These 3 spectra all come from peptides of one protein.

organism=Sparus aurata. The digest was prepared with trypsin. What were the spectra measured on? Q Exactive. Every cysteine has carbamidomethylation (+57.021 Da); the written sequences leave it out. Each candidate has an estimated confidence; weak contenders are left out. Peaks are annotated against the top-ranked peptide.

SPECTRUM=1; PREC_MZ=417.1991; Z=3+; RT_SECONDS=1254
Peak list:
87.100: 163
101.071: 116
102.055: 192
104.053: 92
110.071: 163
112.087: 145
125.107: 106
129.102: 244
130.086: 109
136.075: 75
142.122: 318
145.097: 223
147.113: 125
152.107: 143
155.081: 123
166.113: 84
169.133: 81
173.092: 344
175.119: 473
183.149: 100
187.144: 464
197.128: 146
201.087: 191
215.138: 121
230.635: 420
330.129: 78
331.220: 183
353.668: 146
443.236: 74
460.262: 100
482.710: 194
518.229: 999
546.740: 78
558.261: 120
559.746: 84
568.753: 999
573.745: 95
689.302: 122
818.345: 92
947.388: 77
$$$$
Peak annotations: 102.06 = imm. E, 104.05 = imm. M, 112.09 = imm. R-NH3, 145.10 = int(TA-CO), 155.08 = int(TA-H2O), 166.11 = y(2)^2+, 173.09 = int(TA), 175.12 = y(1), 187.14 = a(2), 197.13 = b(2)-H2O, 201.09 = int(AE), 215.14 = b(2), 230.64 = y(3)^2+, 330.13 = int(AEE), 331.22 = y(2), 353.67 = y(5)^2+, 443.24 = y(3)-NH3, 460.26 = y(3), 482.71 = y(7)^2+, 518.23 = y(8)^2+, 558.26 = y(4)-NH3, 559.75 = y(9)-H2O^2+, 568.75 = y(9)^2+, 689.30 = y(5)-NH3, 818.35 = y(6)-NH3, 947.39 = y(7)-NH3
Rank 1: LTAEEMDERR, probability 0.99

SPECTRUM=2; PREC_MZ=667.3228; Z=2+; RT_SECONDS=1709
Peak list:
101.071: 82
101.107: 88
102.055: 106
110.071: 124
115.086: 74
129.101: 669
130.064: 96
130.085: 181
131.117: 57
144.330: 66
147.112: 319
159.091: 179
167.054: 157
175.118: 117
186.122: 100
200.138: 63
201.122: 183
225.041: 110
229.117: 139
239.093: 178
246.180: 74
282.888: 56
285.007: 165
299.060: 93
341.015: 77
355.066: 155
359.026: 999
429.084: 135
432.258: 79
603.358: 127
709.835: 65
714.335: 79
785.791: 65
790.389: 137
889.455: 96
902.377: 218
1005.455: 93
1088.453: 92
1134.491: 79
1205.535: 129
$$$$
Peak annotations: 101.11 = a(1), 102.06 = imm. E, 129.10 = y(1)-H2O, 130.09 = y(1)-NH3, 147.11 = y(1), 159.09 = imm. W, 200.14 = b(2), 246.18 = y(2), 432.26 = y(3), 902.38 = b(9), 1005.46 = y(9), 1088.45 = b(10), 1134.49 = y(10), 1205.54 = y(11)
Rank 1: KAEGENGSEWVK, probability 0.99

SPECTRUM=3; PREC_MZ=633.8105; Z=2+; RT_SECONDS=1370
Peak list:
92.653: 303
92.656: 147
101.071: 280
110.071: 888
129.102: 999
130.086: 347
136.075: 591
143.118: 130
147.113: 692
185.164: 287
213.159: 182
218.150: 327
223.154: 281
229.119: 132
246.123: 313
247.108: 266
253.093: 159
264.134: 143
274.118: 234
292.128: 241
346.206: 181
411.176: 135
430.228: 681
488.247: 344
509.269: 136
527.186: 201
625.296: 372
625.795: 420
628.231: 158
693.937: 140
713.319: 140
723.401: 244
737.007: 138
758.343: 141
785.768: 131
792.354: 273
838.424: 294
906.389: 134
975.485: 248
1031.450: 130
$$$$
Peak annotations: 101.07 = a(1), 110.07 = imm. H, 129.10 = y(1)-H2O, 130.09 = y(1)-NH3, 136.08 = imm. Y, 147.11 = y(1), 218.15 = y(2), 253.09 = int(HD), 264.13 = a(2), 274.12 = b(2)-H2O, 292.13 = b(2), 346.21 = y(3), 411.18 = b(3)-H2O, 488.25 = y(8)^2+, 509.27 = y(4), 527.19 = b(4)-NH3, 625.30 = precursor-NH3^2+, 625.80 = precursor-NH3^2+ M+1, 628.23 = b(5)-NH3, 723.40 = y(6), 758.34 = b(6), 838.42 = y(7), 975.49 = y(8), 1031.45 = b(8)-H2O
Rank 1: QYHDTLYQAK, probability 0.99

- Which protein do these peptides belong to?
  IQ motif containing GTPase activating protein 1 (IQGAP1, A0A671W2W0).